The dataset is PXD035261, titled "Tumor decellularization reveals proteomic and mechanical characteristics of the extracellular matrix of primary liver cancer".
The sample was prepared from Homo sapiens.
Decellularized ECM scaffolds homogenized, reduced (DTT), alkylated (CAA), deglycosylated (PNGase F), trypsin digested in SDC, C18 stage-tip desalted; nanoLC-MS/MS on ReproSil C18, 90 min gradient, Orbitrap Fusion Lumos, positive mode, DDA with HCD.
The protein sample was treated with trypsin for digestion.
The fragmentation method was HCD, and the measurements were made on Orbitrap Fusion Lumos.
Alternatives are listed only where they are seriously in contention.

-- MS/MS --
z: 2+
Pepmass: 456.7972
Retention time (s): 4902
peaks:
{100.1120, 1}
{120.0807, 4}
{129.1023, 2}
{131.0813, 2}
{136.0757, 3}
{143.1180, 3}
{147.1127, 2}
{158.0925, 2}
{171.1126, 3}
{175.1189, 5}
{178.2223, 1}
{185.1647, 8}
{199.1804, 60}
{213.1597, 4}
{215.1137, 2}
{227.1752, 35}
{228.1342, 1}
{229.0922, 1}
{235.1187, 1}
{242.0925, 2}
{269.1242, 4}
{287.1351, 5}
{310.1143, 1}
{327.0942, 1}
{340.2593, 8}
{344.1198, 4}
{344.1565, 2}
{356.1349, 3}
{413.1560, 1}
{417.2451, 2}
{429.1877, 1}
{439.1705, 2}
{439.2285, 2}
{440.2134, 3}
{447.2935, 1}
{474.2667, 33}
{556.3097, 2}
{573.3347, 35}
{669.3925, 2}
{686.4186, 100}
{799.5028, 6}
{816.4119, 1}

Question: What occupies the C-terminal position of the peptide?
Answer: Arginine (R)

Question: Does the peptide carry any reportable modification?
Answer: No, none.

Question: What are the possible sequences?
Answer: LILVGLER (secure)

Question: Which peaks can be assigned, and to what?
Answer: {"GL-28 internal": 143.1180, "y1-17": 158.0925, "GL internal": 171.1126, "y1": 175.1189, "LV-28 internal": 185.1647, "a2": 199.1804, "LV internal": 213.1597, "b2": 227.1752, "y2-17": 287.1351, "b3": 340.2593, "y3": 417.2451, "y4": 474.2667, "y5-17": 556.3097, "y5": 573.3347, "y6-17": 669.3925, "y6": 686.4186, "y7": 799.5028}

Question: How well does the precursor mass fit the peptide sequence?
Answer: Referenced to the computed m/z of 456.7975, the error is -0.6 ppm.